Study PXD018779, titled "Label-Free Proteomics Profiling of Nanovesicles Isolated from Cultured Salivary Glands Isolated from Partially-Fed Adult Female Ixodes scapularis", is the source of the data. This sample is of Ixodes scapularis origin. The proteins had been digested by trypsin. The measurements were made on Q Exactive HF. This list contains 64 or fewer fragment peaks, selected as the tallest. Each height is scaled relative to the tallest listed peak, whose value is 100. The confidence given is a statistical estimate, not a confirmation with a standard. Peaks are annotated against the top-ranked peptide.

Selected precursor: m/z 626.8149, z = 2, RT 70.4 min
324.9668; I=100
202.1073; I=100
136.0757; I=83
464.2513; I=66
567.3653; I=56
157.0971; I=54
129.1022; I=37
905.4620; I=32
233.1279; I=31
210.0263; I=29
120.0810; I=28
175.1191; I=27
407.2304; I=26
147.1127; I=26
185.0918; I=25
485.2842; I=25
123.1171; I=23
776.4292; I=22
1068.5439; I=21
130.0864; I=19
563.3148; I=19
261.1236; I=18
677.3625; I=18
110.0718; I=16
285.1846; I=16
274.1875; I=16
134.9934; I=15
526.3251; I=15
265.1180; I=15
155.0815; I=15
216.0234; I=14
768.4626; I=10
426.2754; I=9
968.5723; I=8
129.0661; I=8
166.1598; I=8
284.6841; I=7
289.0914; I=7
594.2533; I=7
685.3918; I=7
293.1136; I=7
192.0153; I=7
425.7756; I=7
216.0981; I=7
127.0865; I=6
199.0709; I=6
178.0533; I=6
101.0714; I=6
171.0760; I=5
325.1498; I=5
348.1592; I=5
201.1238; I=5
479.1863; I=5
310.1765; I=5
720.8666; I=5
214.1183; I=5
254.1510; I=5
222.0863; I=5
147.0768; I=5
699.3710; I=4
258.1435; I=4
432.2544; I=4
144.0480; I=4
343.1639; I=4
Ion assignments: immonium Y 136.0757; y4 464.2513; a2 157.0971; y1-H2O 129.1022; y8 905.4620; y3 407.2304; y1 147.1127; b2 185.0918; y7 776.4292; y9 1068.5439; y1-NH3 130.0864; y5 563.3148; y6 677.3625; internal EVN-H2O 325.1498; b3 348.1592; y2 310.1765; internal VGP 254.1510; internal EVN 343.1639
Best hit: SPYEVNVGPYK 99%
Modifications: none
Chemical formula: C58H85N13O18
Mass error: +1.4 ppm
Explained intensity: 39%
Bonds covered: 9 of 10
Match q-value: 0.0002
Residues whose order the peaks leave open: S1-P2